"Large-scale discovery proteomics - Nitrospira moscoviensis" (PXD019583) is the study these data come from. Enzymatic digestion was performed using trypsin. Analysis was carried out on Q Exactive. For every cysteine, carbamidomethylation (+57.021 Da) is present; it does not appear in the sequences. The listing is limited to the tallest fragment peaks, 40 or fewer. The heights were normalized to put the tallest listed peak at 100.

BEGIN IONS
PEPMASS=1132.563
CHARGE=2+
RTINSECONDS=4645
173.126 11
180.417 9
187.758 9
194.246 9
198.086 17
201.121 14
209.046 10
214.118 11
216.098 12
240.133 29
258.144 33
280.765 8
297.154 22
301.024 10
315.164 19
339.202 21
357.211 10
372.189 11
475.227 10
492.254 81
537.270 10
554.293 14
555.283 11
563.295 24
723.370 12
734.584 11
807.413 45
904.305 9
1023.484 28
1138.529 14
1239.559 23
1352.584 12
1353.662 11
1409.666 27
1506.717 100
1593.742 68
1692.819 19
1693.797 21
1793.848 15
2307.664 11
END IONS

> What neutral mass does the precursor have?
The expression (m/z − 1.00728) × 2 evaluates to 2263.111 Da.

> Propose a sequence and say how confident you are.
GVTVNTVSPGLTDTDMLAPGYR - 0.99

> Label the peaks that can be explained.
492.254: y4+
563.295: y5+
807.413: y7+
1023.484: y9+
1239.559: y11+
1409.666: y13+
1506.717: y14+
1593.742: y15+
1692.819: y16+
1793.848: y17+
258.144: b3+
357.211: b4+
475.227: y4-NH3+
240.133: b3-H2O+
339.202: b4-H2O+
554.293: b6-H2O+
173.126: internal-VT-CO
198.086: internal-NT-H2O
201.121: internal-VT
214.118: internal-VN
216.098: internal-NT
297.154: internal-TVN-H2O
315.164: internal-TVN

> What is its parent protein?
Putative oxidoreductase (NITMOv2_0018, A0A0K2G7A5), residues 176 to 197.

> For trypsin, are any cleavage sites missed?
None.

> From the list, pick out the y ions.
y4, y5, y7, y9, y11, y13, y14, y15, y16 and y17.

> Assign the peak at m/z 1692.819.
That peak, m/z 1692.819, is y16+: the last 16 residues (VSPGLTDTDMLAPGYR), charge 1+.